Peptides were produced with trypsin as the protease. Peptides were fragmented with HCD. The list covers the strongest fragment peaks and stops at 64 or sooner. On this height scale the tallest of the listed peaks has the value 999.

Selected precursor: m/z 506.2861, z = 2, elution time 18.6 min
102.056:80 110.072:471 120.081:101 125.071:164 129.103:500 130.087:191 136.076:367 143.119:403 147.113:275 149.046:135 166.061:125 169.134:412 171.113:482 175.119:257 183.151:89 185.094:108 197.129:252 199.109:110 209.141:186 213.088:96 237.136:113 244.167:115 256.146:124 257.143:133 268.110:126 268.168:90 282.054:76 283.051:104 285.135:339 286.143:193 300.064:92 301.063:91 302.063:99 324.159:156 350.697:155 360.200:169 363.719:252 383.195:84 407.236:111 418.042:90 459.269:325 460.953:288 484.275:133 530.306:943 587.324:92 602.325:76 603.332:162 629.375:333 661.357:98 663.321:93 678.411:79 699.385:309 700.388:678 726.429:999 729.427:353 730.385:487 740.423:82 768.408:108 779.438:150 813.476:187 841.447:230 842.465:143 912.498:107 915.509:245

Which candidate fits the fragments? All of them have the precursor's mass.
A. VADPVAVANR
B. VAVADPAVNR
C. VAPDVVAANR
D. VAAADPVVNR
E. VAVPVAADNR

Answer: A

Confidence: confident
Fragment matches: 143.12: a2 | 171.11: b2 | 175.12: y1 | 257.14: y5-NH3^2 | 268.17: PVA internal | 286.14: b3 | 360.20: y3 | 363.72: y7^2 | 383.20: b4 | 459.27: y4 | 530.31: y5 | 629.38: y6 | 726.43: y7 | 841.45: y8 | 912.50: y9